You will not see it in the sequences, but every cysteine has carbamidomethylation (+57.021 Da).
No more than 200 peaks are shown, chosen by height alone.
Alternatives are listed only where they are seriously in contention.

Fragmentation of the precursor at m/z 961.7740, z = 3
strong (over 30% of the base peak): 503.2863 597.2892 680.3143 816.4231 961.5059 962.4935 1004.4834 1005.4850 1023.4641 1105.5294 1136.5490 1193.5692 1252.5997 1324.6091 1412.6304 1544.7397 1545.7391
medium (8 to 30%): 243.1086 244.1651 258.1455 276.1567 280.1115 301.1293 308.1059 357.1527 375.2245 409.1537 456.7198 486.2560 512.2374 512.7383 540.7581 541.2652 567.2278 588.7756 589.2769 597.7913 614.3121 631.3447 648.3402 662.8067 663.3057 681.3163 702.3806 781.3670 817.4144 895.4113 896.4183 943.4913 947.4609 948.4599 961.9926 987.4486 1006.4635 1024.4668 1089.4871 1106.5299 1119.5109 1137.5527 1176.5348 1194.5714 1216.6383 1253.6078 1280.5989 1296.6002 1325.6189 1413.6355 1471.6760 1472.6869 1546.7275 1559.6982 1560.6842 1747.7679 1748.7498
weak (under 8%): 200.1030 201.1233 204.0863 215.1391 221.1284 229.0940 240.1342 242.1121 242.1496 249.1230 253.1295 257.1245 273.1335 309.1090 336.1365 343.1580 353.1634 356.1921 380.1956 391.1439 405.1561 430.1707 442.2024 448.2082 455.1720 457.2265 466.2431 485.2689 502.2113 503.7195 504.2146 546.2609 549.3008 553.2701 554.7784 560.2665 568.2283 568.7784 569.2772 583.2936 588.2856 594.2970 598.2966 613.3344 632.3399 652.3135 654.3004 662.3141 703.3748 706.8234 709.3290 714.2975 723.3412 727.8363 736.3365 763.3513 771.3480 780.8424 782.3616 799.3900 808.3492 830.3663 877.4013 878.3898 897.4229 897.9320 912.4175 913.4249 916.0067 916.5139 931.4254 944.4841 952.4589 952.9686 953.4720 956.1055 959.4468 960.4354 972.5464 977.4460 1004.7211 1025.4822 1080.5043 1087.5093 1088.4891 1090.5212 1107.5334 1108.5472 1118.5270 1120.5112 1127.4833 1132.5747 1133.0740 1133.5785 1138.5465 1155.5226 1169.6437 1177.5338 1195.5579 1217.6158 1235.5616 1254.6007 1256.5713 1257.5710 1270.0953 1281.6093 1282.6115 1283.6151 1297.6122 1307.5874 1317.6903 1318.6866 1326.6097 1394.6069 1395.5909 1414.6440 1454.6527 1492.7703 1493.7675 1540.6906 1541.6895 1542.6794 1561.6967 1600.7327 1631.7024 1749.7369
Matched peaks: 276.1567 -> y2, 375.2245 -> y3, 503.2863 -> y4, 631.3447 -> y5, 702.3806 -> y6, 816.4231 -> y7, 947.4609 -> y8, 1004.4834 -> y9, 1105.5294 -> y10, 553.2701 -> y10²⁺, 1252.5997 -> y11, 1412.6304 -> y12, 706.8234 -> y12²⁺, 1559.6982 -> y13, 1747.7679 -> y15, 301.1293 -> b2, 430.1707 -> b3, 567.2278 -> b4, 680.3143 -> b5, 781.3670 -> b6, 895.4113 -> b7, 448.2082 -> b7²⁺, 1023.4641 -> b8, 512.2374 -> b8²⁺, 1136.5490 -> b9, 568.7784 -> b9²⁺, 1193.5692 -> b10, 597.2892 -> b10²⁺, 1324.6091 -> b11, 662.8067 -> b11²⁺, 1471.6760 -> b12, 736.3365 -> b12²⁺, 1631.7024 -> b13, 258.1455 -> y2-H2O, 485.2689 -> y4-H2O, 486.2560 -> y4-NH3, 613.3344 -> y5-H2O, 614.3121 -> y5-NH3, 799.3900 -> y7-NH3, 987.4486 -> y9-NH3, 1087.5093 -> y10-H2O, 1235.5616 -> y11-NH3, 1394.6069 -> y12-H2O, 1395.5909 -> y12-NH3, 1541.6895 -> y13-H2O, 771.3480 -> y13-H2O²⁺, 763.3513 -> b6-H2O, 877.4013 -> b7-H2O, 878.3898 -> b7-NH3, 503.7195 -> b8-NH3²⁺, 1118.5270 -> b9-H2O, 1119.5109 -> b9-NH3, 560.2665 -> b9-NH3²⁺, 1176.5348 -> b10-NH3, 588.2856 -> b10-H2O²⁺, 588.7756 -> b10-NH3²⁺, 1307.5874 -> b11-NH3, 654.3004 -> b11-NH3²⁺, 1454.6527 -> b12-NH3, 727.8363 -> b12-NH3²⁺, 273.1335 -> a2, 1108.5472 -> a9, 956.1055 -> parent-NH3³⁺, 200.1030 -> internal AQ, 215.1391 -> internal IT, 221.1284 -> internal FT-CO, 242.1496 -> internal QI, 243.1086 -> internal NQ, 249.1230 -> internal FT, 257.1245 -> internal QQ, 280.1115 -> internal FC-CO, 308.1059 -> internal FC, 336.1365 -> internal GMF, 356.1921 -> internal NQI, 380.1956 -> internal EHI, 391.1439 -> internal CFT-H2O, 409.1537 -> internal CFT, 442.2024 -> internal NAQQ, 455.1720 -> internal FCF, 466.2431 -> internal HITN, 309.1090 -> internal FC isotope, 512.7383 -> b8²⁺ isotope, 568.2283 -> b4 isotope, 569.2772 -> b9²⁺ isotope, 589.2769 -> b10-NH3²⁺ isotope, 597.7913 -> b10²⁺ isotope, 598.2966 -> b10²⁺ 2nd isotope, 663.3057 -> b11²⁺ isotope, 681.3163 -> b5 isotope, 896.4183 -> b7 isotope, 897.4229 -> b7 2nd isotope, 948.4599 -> y8 isotope, 1005.4850 -> y9 isotope, 1024.4668 -> b8 isotope, 1106.5299 -> y10 isotope, 1107.5334 -> y10 2nd isotope, 1120.5112 -> b9-NH3 isotope, 1137.5527 -> b9 isotope, 1138.5465 -> b9 2nd isotope, 1177.5338 -> b10-NH3 isotope, 1194.5714 -> b10 isotope, 1253.6078 -> y11 isotope, 1254.6007 -> y11 2nd isotope, 1325.6189 -> b11 isotope, 1413.6355 -> y12 isotope, 1414.6440 -> y12 2nd isotope, 1472.6869 -> b12 isotope
Best match: NWEHITNQIGMFCFTGMNAQQVEK - 0.99
Modified residues: only the fixed ones; Calculated monoisotopic mass: 2882.2938 Da; Precursor error: +2.2 ppm; From protein: Aspartate aminotransferase (PSYICH_LOCUS13423, A0A9P0D3T5); Organism: Psylliodes chrysocephalus; Measured neutral mass: 2882.300 Da; Stretches of unproven order: N1-W2, E23-K24

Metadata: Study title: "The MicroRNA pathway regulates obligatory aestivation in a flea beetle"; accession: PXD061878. Source species: Psylliodes chrysocephalus. Conditions of this sample: material: whole body, adult females (pool of 4). Enzyme used for proteolysis: trypsin. Which instrument and fragmentation? Q Exactive and HCD.